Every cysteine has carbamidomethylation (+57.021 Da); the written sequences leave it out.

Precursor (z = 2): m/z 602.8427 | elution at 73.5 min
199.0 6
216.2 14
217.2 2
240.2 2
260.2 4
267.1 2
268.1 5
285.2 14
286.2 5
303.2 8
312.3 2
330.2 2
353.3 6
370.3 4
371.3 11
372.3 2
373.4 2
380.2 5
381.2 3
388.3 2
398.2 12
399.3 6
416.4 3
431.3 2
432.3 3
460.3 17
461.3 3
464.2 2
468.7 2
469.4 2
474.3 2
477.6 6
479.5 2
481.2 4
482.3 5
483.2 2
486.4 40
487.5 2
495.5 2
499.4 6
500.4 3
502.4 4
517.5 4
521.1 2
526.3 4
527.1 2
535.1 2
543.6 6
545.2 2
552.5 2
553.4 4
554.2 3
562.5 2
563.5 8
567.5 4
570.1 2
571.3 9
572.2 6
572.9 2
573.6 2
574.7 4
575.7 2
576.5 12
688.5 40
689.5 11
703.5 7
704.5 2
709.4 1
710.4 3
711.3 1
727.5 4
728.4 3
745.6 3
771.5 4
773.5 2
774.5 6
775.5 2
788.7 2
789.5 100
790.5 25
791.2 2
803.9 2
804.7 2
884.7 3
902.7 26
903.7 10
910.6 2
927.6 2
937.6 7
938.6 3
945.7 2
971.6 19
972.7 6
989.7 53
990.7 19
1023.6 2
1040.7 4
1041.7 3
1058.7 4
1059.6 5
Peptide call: TNSLTVESLIK (0.99)
Mods: none
Molecular formula: C52H93N13O19
Precursor error: -0.2 ppm
Share of listed intensity explained: 65%
Source protein: Large ribosomal subunit protein uL4 (rplD, Q601L4)
Species: Mesomycoplasma hyopneumoniae
Residues the ladder does not order: T1-N2, V6-E7
Identified fragments:
199.0: b2-NH3+
216.2: b2+
260.2: y2+
285.2: b3-H2O+
303.2: b3+
373.4: y3+
398.2: b4-H2O+
416.4: b4+
460.3: y4+
461.3: y4+ M+1
486.4: y9-H2O++
499.4: b5-H2O+
517.5: b5+
571.3: y5-H2O+
688.5: y6+
689.5: y6+ M+1
771.5: y7-H2O+
789.5: y7+
790.5: y7+ M+1
884.7: y8-H2O+
902.7: y8+
903.7: y8+ M+1
927.6: b9-H2O+
971.6: y9-H2O+
989.7: y9+
990.7: y9+ M+1
1058.7: b10+

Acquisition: The study covers Mesomycoplasma hyopneumoniae 232 and Mycoplasma feriruminatoris. The sample: strain: 232; material: cells; medium: Hayflick medium without glucose with 0.5% sodium pyruvate; time: 48 h growth. Cleaved with trypsin. How were the spectra acquired? On LTQ Orbitrap Velos, using CID. Fragment m/z values are accurate only to about 0.5.